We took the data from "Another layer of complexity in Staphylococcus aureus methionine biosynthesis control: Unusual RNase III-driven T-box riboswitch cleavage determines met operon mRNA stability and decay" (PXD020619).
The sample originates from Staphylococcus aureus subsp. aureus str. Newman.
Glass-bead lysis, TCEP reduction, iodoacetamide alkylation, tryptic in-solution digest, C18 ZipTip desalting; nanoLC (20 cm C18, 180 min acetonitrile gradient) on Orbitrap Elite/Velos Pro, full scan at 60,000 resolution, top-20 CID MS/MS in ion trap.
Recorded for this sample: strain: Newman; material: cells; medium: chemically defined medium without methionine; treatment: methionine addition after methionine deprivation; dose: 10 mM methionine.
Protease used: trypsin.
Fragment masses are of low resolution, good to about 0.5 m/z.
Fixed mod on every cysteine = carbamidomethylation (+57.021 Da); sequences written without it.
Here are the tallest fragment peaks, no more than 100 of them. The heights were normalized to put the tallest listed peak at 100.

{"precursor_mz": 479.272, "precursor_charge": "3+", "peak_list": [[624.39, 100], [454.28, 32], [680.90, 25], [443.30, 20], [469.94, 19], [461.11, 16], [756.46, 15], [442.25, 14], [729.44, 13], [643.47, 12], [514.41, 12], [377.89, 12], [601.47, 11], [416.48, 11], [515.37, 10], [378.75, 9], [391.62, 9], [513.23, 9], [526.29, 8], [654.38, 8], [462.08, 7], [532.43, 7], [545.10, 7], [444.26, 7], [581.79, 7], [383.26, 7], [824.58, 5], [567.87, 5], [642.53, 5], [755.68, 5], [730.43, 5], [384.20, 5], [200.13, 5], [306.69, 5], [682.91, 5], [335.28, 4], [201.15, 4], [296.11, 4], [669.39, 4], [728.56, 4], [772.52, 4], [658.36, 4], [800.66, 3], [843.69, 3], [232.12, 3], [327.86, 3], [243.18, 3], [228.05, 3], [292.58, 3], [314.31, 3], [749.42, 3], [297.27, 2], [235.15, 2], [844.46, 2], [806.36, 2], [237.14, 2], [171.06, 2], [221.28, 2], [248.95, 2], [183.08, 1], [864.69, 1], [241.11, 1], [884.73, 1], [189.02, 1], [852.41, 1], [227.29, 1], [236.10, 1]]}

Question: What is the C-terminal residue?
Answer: G, that is, glycine.

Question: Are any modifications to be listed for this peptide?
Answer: Modifications to report: none.

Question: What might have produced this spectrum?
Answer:
1. DRNLIGLQSHLLG (firm)

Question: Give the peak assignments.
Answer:
y6++	327.86
b6++	335.28
b7++	391.62
b12+++	454.28
y5	526.29
b10++	567.87
b11++	624.39
y6	654.38
b6	669.39
b12++	680.90
y8	824.58